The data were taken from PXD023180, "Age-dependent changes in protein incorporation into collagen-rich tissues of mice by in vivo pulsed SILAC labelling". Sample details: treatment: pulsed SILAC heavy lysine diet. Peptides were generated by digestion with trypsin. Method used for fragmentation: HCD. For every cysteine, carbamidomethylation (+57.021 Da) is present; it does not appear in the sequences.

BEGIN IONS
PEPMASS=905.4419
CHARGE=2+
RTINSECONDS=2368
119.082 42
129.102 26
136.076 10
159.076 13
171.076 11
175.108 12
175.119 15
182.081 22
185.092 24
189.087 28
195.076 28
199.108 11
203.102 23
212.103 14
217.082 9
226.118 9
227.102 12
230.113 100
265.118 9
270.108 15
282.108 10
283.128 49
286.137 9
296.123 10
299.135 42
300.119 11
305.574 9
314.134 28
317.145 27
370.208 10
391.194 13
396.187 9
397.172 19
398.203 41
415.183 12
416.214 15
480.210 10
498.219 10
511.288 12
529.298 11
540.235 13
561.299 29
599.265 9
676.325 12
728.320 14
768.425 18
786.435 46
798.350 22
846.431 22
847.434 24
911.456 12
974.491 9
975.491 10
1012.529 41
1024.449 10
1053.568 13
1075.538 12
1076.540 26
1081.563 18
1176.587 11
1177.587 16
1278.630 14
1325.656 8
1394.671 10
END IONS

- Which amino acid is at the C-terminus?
  Tyrosine, symbol Y.

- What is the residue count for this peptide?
  Number of residues: 16.

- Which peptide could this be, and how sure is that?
  TQSVLKEPEPTDTTTY (prob. 99%)

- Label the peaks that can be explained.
  230.113 is b2 | 283.128 is y2 | 786.435 is b7 | 299.135 is b3-H2O | 398.203 is b4-H2O | 1012.529 is b9 | 189.087 is internal TD-CO | 314.134 is internal PTD | 317.145 is b3 | 185.092 is internal TT-H2O | 203.102 is internal TT | 798.350 is y7 | 182.081 is y1 | 768.425 is b7-H2O | 416.214 is b4 | 212.103 is b2-H2O | 415.183 is internal PTDT | 511.288 is b5-H2O | 227.102 is internal EP | 175.108 is internal TT-CO | 529.298 is b5 | 300.119 is b3-NH3 | 199.108 is internal PT | 136.076 is Y immonium | 1024.449 is y9 | 1394.671 is y12 | 296.123 is internal PTD-H2O | 217.082 is internal TD | 265.118 is y2-H2O | 1325.656 is b12